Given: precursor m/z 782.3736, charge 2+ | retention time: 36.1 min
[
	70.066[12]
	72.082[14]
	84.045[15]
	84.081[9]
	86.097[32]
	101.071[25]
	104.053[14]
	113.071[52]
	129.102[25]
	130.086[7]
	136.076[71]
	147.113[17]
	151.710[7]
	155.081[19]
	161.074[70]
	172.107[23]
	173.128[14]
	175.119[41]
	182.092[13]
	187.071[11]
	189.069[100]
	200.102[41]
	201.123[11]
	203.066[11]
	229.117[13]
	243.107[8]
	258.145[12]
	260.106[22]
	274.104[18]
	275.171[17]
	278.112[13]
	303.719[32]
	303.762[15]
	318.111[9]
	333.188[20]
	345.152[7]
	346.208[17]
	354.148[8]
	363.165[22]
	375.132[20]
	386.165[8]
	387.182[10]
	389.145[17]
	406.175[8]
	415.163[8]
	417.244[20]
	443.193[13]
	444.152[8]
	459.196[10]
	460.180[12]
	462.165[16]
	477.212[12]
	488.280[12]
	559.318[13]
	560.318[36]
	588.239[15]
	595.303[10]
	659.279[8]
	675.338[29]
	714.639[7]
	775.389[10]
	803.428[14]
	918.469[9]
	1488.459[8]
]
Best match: GMADSLADKDNLSAR (firm)
Modifications: none
Molecular formula: C62H106N20O25S
Theoretical neutral mass: 1562.7359 Da
Precursor mass error: -2.1 ppm
Explained intensity: 39%
Bonds covered: 10 of 14
Order not shown by the fragments: G1-M2, L6-A7, N11-L12, S13-A14
Fragment assignments: [(175.119, "y1 +R"), (333.188, "y3 +SA"), (560.318, "y5 +NL"), (675.338, "y6 +D"), (803.428, "y7 +K"), (918.469, "y8 +D"), (595.303, "y11^2 +SLA"), (189.069, "b2 +GM"), (260.106, "b3 +A"), (375.132, "b4 +D"), (462.165, "b5 +S"), (444.152, "b5-H2O"), (161.074, "a2"), (274.104, "ADS internal"), (318.111, "MAD internal"), (84.081, "imm(K-NH3)"), (86.097, "imm(L/I)"), (104.053, "imm(M)")]
Likely interfering peptide: QAYNQALTDAAAAQK/2 at m/z 782.39, with y1 147.113, b2 200.102, y2 275.171, y3 346.208, b3 363.165, y4 417.244, y5 488.280, y6 559.318, y8 775.389

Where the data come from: Taxonomy: Fructobacillus tropaeoli. The sample: strain: CRL 2034; material: cell-free extract; medium: MRSf; time: 24 h growth; extract: size-exclusion chromatography selenium peak fraction, trypsin digest. Enzyme: trypsin. MS/MS on Q Exactive HF, fragmentation by HCD.